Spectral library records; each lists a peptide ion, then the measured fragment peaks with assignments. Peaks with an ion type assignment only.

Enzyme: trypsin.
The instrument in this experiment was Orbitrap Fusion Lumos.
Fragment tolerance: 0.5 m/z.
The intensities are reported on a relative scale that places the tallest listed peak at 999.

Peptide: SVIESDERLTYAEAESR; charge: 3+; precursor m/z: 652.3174
187.2|90 [b2+]
591.6|159 [y5+]
662.6|196 [y6+]
720.6|66 [y12++]
760.7|85 [b7+]
764.1|428 [y13++]
819.6|135 [y14-H2O++]
828.7|622 [y14++]
885.2|999 [y15++]
926.6|40 [y8+]
How sure: 99%

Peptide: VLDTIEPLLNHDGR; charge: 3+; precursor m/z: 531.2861
185.2|215 [a2+]
213.1|96 [b2+]
232.1|70 [y2+]
328.2|37 [b3+]
330.2|86 [y3-NH3+]
347.3|22 [y3+]
461.4|533 [y8++]
484.2|47 [y4+]
517.0|289 [y9-H2O++]
526.0|126 [y9++]
582.5|101 [y10++]
598.3|137 [y5+]
633.0|134 [y11++]
690.5|382 [y12++]
711.4|126 [y6+]
738.1|38 [y13-H2O++]
747.1|79 [y13++]
824.5|72 [y7+]
904.5|46 [y8-NH3+]
921.5|999 [y8+]
1032.5|54 [y9-H2O+]
1033.6|14 [y9-H2O+ M+1]
1050.6|314 [y9+]
1163.7|36 [y10+]
How sure: 99%

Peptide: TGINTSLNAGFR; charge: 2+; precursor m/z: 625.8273
159.0|29 [b2+]
175.1|20 [y1+]
272.2|35 [b3+]
379.2|68 [y3+]
386.3|36 [b4+]
450.3|62 [y4+]
469.3|23 [b5-H2O+]
481.6|93 [y9-H2O++]
557.4|19 [b6-NH3+]
564.3|200 [y5+]
617.1|130 [prec-H2O++]
677.4|207 [y6+]
764.4|490 [y7+]
847.5|47 [y8-H2O+]
865.4|483 [y8+]
961.5|244 [y9-H2O+]
979.5|999 [y9+]
1075.6|29 [y10-NH3+]
1092.6|62 [y10+]
1132.7|20 [y11-NH3+]
1149.7|35 [y11+]
How sure: 99%

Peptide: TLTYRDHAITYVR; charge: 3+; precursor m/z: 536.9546
187.3|135 [a2+]
215.3|37 [b2+]
421.4|22 [y7-H2O++]
430.3|88 [y7++]
435.4|29 [b7-H2O++]
437.4|25 [y3+]
444.3|91 [b7++]
470.9|32 [b8-H2O++]
479.8|73 [b8++]
531.3|113 [prec-H2O+++]
647.6|117 [y10++]
651.5|147 [y5+]
689.1|102 [y11-H2O++]
698.1|999 [y11++]
722.5|87 [y6+]
750.4|36 [b6+]
754.6|133 [y12++]
859.5|33 [y7+]
887.5|38 [b7+]
958.5|29 [b8+]
974.6|13 [y8+]
How sure: 99%

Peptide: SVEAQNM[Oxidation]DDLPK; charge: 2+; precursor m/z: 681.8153
159.1|539 [a2+]
187.1|447 [b2+]
244.2|550 [y2+]
316.2|274 [b3+]
387.3|173 [b4+]
472.4|209 [y4+]
587.4|171 [y5+]
629.4|190 [b6+ or y11-H2O++]
673.0|885 [prec-H2O++]
734.3|252 [y6+]
848.5|854 [y7+]
976.5|472 [y8+]
1047.5|999 [y9+]
1158.6|286 [y10-H2O+]
1176.6|751 [y10+]
How sure: 99%